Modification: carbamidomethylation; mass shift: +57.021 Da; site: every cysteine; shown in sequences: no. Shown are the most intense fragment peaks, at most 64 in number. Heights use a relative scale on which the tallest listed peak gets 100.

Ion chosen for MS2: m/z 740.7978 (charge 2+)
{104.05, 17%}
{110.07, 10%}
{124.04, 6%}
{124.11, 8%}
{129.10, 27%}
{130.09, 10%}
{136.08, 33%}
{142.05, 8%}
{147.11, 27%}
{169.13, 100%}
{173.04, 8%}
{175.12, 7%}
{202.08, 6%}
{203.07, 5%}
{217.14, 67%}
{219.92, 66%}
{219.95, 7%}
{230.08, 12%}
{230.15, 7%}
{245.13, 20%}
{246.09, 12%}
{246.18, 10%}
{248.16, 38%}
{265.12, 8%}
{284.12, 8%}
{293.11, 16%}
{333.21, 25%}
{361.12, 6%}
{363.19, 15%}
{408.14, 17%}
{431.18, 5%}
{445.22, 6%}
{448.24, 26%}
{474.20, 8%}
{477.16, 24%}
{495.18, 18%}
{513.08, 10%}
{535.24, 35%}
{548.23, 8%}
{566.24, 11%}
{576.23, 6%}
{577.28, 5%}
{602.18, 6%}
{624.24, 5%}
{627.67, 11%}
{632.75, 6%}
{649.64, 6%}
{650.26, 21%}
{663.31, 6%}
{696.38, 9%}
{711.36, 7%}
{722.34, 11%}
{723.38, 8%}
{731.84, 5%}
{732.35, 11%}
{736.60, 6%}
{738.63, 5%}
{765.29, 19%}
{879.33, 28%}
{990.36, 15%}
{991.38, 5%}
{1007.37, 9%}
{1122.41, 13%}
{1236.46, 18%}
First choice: LMNDQNDDGDDTK - very high
PTMs: none | Precursor error: +1.8 ppm | Bond coverage: 10 of 12 | Protein match: Rhoptry-associated leucine zipper-like protein 1 (PF3D7_0722200, Q8IBN1) | Protein positions: 408-420 | Species: Plasmodium falciparum | Observed mass: 1479.581 Da | Order taken from the database: L1-M2, G9-D10
Identified fragments:
- a2, 217.14
- y2, 248.16
- y5, 535.24
- y8, 879.33
- y1, 147.11
- y1-18, 129.10
- y6, 650.26
- b2, 245.13
- y7, 765.29
- y11, 1236.46
- M immonium, 104.05
- y3, 363.19
- y9-17, 990.36
- y10, 1122.41
- y1-17, 130.09
- y9, 1007.37
- b4, 474.20
- y2-18, 230.15
- int(MND), 361.12

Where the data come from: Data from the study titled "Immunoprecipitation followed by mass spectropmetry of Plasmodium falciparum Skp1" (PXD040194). Source species: Plasmodium falciparum 3D7. The digestion used trypsin. For these measurements the instrument was Q Exactive HF and fragmentation was done by HCD.